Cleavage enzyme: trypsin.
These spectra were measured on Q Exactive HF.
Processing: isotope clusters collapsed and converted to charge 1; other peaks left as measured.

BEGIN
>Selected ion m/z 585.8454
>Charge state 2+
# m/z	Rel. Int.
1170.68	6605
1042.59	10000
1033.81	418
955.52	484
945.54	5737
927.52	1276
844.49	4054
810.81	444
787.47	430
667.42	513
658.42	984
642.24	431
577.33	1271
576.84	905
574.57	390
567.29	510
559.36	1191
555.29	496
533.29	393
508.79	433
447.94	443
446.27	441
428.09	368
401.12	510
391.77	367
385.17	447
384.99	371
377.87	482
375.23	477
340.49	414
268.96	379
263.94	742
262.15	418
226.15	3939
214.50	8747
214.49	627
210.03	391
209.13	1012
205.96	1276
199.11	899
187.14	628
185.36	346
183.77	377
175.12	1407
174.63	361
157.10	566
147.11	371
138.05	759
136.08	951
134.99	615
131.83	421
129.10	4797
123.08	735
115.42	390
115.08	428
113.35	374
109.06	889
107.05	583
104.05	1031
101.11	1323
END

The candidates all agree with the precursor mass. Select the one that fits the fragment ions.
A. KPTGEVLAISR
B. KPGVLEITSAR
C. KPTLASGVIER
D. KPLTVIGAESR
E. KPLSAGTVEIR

Candidate A: KPTGEVLAISR.

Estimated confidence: near certain, 99%
Fragment assignments:
ion	m/z
a1	101.11
y1	175.12
PT internal	199.11
b2-17	209.13
b2	226.15
y2	262.15
y3	375.23
PTGE internal	385.17
y4	446.27
y5	559.36
precursor-18^2	576.84
precursor-17^2	577.33
y6	658.42
y7	787.47
y8	844.49
y9-18	927.52
y9	945.54
y10	1042.59
precursor	1170.68